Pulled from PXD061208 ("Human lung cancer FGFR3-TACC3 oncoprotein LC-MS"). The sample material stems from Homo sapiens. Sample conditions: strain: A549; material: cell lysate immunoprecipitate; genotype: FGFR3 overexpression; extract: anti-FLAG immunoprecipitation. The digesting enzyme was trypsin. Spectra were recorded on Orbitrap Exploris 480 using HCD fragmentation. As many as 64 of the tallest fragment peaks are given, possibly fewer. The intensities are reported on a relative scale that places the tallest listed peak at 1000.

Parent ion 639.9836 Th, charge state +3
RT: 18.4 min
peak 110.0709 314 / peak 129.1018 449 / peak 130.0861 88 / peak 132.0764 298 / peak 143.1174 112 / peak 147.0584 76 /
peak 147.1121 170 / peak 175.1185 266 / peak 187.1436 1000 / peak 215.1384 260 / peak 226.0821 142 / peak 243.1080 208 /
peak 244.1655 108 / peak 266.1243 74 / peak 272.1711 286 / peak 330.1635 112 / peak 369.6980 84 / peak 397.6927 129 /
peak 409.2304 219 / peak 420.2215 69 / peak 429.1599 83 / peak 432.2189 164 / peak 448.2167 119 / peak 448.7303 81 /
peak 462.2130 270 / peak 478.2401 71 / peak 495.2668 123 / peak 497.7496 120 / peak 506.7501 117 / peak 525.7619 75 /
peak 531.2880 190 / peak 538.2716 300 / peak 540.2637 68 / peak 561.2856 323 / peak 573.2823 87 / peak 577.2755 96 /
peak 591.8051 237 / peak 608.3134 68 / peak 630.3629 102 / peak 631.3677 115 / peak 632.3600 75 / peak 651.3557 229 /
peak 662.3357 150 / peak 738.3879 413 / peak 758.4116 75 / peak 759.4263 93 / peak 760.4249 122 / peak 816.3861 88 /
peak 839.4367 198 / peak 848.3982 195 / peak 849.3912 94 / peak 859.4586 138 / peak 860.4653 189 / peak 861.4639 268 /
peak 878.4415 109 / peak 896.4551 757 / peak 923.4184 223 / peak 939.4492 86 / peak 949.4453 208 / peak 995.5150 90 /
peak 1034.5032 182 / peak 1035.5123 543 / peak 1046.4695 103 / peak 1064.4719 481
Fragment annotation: 175.1185 = y1 | 272.1711 = y2 | 409.2304 = y3 | 538.2716 = y4 | 651.3557 = y5 | 738.3879 = y6 | 369.6980 = y6²⁺ | 839.4367 = y7 | 420.2215 = y7²⁺ | 896.4551 = y8 | 448.7303 = y8²⁺ | 495.2668 = b4 | 397.6927 = b7²⁺ | 923.4184 = b8 | 462.2130 = b8²⁺ | 540.2637 = b10²⁺ | 878.4415 = y8-H2O | 478.2401 = b4-NH3 | 330.1635 = int SIE | 429.1599 = int PSDE | 110.0709 = H immonium
Best hit: KTHQPSDEVGTSIEHPR (prob. 0.99)
Formula: C80H128N26O29; Matched intensity: 36%; Cleavages seen: 11 of 16; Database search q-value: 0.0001; Protein match: Ribonucleases P/MRP protein subunit POP1 (POP1, Q99575); Position in protein: 751-767; Protein's organism: Homo sapiens; Measured neutral mass: 1916.929 Da; Residues the ladder does not order: K1-Q4, P5-D7